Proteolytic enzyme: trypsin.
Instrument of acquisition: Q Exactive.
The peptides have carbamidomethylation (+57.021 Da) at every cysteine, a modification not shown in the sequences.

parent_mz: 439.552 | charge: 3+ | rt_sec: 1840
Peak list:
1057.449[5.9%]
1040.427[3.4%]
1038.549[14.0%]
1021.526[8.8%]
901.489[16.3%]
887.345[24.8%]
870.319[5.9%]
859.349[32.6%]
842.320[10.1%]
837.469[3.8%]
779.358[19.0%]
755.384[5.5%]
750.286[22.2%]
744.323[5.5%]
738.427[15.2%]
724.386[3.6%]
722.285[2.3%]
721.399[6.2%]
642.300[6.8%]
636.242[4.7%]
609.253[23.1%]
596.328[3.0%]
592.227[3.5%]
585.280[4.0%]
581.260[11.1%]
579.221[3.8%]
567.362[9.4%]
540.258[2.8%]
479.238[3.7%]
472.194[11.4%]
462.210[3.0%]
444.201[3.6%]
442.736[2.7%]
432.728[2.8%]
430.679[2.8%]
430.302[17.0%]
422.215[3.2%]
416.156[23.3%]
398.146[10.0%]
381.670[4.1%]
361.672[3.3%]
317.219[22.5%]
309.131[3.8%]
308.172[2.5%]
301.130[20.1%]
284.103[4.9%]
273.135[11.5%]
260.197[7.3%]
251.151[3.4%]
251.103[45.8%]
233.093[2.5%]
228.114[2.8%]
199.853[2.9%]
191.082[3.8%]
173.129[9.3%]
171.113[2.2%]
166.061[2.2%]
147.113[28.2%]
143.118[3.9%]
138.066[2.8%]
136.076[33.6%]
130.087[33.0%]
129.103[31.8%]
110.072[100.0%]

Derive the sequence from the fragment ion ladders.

Precursor m/z 439.552, charge 3+, neutral mass 1315.634 Da.

y series read C-terminus first; origin at water plus a proton (19.018):
y1 147.113: +128.095 = K
y2 260.197: +113.084 = L/I
y3 317.219: +57.022 = G
y4 430.302: +113.083 = L/I
y5 567.362: +137.060 = H
y7 738.427: +171.065 = a gap that may be G + N (this step gives no order)
y8 901.489: +163.062 = Y
y9 1038.549: +137.060 = H
From the last y ion up to MH+: 278.09 = a gap that may be D + Y, or F + M, or M + M(+15.99) (this step gives no order)

Starting from a proton (1.007), the b series reads from the N-terminus:
b ion 416.156: +415.149 = a gap, not read here
b ion 579.221: +163.065 = Y
b ion 636.242: +57.021 = G
b ion 750.286: +114.044 = N
b ion 887.345: +137.059 = H
b ion 1057.449: +170.104 = a gap that may be A + V, or G + L/I (this step gives no order)
Subtracting water and the last b ion from MH+: 241.18 = a gap that may be K + L/I (this step gives no order)

Together the steps give [278.09]HYGNHLGLK, with each open stretch written as its mass. Read L as L or I.

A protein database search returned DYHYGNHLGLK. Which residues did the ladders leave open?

DY accounts for the 278.09 gap (calc. 278.090).
The whole peptide comes to 1315.631 Da, against 1315.634 measured.

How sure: near certain, 99%
What each peak is: 110.072 H immonium, 129.103 y1-H2O+, 130.087 y1-NH3+, 136.076 Y immonium, 143.118 internal-LG-CO, 147.113 y1+, 171.113 internal-LG, 251.103 a2+, 251.151 internal-HL, 260.197 y2+, 273.135 internal-YH-CO, 301.130 internal-YH, 308.172 internal-HLG, 309.131 internal-GNH, 317.219 y3+, 398.146 b3-H2O+, 416.156 b3+, 422.215 internal-GNHL, 430.302 y4+, 442.736 y8-NH3++, 472.194 internal-HYGN, 567.362 y5+, 579.221 b4+, 636.242 b5+, 721.399 y7-NH3+, 722.285 a6+, 738.427 y7+, 750.286 b6+, 859.349 a7+, 870.319 b7-NH3+, 887.345 b7+, 901.489 y8+, 1021.526 y9-NH3+, 1038.549 y9+, 1040.427 b9-NH3+, 1057.449 b9+